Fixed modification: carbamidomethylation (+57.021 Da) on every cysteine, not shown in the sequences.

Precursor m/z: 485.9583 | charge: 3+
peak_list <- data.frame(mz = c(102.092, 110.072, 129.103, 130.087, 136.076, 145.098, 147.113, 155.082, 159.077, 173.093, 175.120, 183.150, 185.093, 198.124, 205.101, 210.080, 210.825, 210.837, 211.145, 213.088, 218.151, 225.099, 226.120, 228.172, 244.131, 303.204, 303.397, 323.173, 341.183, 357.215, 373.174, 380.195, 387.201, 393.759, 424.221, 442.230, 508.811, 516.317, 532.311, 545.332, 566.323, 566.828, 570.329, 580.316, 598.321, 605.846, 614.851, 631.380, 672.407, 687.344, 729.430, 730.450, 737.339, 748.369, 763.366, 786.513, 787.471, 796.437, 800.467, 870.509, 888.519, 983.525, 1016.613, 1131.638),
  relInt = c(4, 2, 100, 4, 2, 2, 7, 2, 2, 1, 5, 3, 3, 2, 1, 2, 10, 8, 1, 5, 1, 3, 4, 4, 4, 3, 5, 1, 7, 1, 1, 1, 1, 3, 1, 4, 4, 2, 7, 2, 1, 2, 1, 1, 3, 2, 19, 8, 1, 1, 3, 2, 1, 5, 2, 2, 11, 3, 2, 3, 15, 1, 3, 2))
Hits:
* VKPDKTGVVTQGVK (0.99)
Mods: none
Elemental formula: C64H114N18O20
Precursor error: +5.1 ppm
Cleavages seen: 11 of 13
Source protein: Electron transfer flavoprotein subunit beta (Etfb, Q8MR58)
Residues: 21-34
Species: Drosophila melanogaster
Stretches of unproven order: V1-K2, T10-Q11
Fragment matches:
147.11 → y1
303.20 → y3
532.31 → y5
631.38 → y6
730.45 → y7
787.47 → y8
888.52 → y9
1016.61 → y10
508.81 → y10++
1131.64 → y11
566.32 → y11++
614.85 → y12++
228.17 → b2
605.85 → b12++
129.10 → y1-H2O
130.09 → y1-NH3
357.22 → y7-NH3++
870.51 → y9-H2O
211.15 → b2-NH3
341.18 → int KPD
442.23 → int PDKT
598.32 → int PDKTGV
566.83 → y11++ isotope

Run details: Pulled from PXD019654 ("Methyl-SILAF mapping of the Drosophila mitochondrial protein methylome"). Species: Drosophila melanogaster. Cleavage enzyme: trypsin. How were the ions fragmented? By HCD.